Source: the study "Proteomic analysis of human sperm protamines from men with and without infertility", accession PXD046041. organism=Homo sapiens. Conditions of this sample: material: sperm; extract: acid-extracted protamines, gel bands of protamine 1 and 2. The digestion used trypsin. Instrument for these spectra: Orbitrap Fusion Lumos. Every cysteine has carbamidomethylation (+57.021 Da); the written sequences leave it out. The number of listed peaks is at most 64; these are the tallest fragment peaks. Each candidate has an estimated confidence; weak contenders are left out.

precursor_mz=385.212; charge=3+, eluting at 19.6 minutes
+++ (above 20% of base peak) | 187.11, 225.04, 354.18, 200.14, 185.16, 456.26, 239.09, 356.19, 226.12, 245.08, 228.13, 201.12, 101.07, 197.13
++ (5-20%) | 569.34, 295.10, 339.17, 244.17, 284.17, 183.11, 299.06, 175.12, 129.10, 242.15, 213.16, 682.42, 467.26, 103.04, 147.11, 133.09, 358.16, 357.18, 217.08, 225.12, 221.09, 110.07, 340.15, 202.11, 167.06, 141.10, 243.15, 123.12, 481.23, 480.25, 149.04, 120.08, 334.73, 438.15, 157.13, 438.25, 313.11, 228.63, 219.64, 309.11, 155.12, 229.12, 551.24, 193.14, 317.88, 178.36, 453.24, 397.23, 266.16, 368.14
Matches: {"NLDELLATHK": "99%"}
Mods: none | Calculated monoisotopic mass: 1152.6139 Da | Share of listed intensity explained: 21% | Bonds covered: 6 of 9 | Species: Homo sapiens | Order taken from the database: N1-L2, D3-E4, A7-T8
Interpreted peaks:
* 110.07 = Imm-H
* 129.10 = y1-H2O
* 147.11 = y1
* 200.14 = a2
* 228.13 = b2
* 228.63 = y4 2+
* 266.16 = y2-H2O
* 284.17 = y2
* 397.23 = y7-H2O 2+
* 438.25 = y4-H2O
* 456.26 = y4
* 569.34 = y5
* 682.42 = y6